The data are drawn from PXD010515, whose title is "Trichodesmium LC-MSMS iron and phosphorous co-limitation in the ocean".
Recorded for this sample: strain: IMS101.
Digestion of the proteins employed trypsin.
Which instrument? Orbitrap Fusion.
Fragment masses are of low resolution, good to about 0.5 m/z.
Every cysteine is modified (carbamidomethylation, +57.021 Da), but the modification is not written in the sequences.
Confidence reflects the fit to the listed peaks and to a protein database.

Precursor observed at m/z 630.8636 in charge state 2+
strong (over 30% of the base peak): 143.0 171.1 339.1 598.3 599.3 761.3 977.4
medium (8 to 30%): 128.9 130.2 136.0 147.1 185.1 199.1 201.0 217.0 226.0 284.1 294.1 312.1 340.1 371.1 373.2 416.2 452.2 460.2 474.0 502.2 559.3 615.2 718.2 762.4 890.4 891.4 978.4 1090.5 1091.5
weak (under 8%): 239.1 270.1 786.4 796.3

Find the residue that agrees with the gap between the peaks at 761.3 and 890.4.
Between the peaks lies a gap of 129.1, matching glutamate (E), for which the residue mass is 129.0.

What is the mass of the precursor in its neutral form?
1259.713 Da, from (m/z − 1.00728) × 2.

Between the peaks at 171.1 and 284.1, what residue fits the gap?
A residue mass of 113.1, that of leucine or isoleucine (L/I), matches the observed gap of 113.0.

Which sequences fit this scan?
1. VALSEYPQLLK (secure, 99%)

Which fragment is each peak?
m/z 598.3: y5
m/z 977.4: y8
m/z 171.1: b2
m/z 761.3: y6
m/z 599.3: y5 iso1
m/z 143.0: a2
m/z 978.4: y8 iso1
m/z 1090.5: y9
m/z 890.4: y7
m/z 136.0: imm. Y
m/z 1091.5: y9 iso1
m/z 891.4: y7 iso1
m/z 147.1: y1
m/z 762.4: y6 iso1
m/z 284.1: b3
m/z 373.2: y3
m/z 371.1: b4

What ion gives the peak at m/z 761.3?
Peak at m/z 761.3, assigned y6: the last 6 residues (YPQLLK), charge 1+.

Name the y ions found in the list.
y1, y3, y5, y6, y7, y8 and y9.

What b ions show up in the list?
b2, b3 and b4.

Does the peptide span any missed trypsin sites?
It has none.